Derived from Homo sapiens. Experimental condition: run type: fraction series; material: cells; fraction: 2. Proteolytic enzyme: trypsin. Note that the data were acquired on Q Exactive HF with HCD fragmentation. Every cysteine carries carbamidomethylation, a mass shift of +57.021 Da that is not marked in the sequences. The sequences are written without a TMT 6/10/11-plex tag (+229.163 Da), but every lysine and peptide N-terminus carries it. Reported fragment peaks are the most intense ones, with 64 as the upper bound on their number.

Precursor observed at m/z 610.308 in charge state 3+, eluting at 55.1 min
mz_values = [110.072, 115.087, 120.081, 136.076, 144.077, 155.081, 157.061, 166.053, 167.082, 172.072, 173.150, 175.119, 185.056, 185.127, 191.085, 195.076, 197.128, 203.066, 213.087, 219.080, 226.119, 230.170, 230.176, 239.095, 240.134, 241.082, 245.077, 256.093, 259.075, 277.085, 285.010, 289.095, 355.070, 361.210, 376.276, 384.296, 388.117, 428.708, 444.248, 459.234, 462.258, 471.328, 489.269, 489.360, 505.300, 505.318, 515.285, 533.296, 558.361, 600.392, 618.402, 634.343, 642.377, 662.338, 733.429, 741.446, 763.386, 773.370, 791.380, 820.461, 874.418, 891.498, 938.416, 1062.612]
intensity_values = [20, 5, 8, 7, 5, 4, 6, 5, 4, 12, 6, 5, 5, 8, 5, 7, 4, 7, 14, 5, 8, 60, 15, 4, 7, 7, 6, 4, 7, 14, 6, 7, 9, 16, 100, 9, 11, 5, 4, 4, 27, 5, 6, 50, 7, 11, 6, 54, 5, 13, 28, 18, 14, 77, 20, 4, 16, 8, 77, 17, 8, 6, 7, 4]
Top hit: MTAEEM(ox)ASDELK [99%]
Modified residues: oxidation on M6
Elemental formula: C70[13C]8H131N15[15N]2O28S2
Calculated monoisotopic mass: 1827.9000 Da
Bond coverage: 11 of 11
Source protein: Transcription elongation factor A protein 1 (TCEA1, P23193)
Protein positions: 223-234
Species: Homo sapiens
Neutral mass: 1827.902 Da
Stretches of unproven order: none
Peak annotations:
376.276: y1
662.338: b4
791.380: b5
230.170: tag ion
533.296: b3
489.360: y2
618.402: y3
462.258: b2
733.429: y4
634.343: a4
820.461: y5
361.210: b1
763.386: a5
277.085: EM(ox) internal
600.392: y3-H2O
874.418: b6-CH4SO
773.370: b5-H2O
505.300: a3
203.066: SD internal
259.075: EM(ox)-H2O internal
938.416: b6
891.498: y6
245.077: DE internal
515.285: b3-H2O
191.085: M(ox)A-CO internal
185.056: SD-H2O internal
219.080: M(ox)A internal
444.248: b2-H2O